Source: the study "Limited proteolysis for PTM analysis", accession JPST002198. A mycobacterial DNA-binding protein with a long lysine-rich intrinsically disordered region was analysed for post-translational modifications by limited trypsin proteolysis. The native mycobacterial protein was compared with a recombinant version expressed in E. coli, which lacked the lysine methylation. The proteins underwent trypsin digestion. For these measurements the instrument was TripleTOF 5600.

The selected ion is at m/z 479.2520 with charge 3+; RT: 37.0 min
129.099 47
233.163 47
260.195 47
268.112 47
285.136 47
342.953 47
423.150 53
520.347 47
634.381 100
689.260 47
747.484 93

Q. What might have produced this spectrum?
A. FHQEM(ox)LNLFLK (very strong)

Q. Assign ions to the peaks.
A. 634.38 y5, 747.48 y6, 285.14 b2, 260.20 y2, 520.35 y4, 689.26 b5

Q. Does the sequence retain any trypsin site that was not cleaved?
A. Zero missed sites.

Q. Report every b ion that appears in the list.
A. b2 and b5.

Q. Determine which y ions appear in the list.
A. y2, y4, y5 and y6.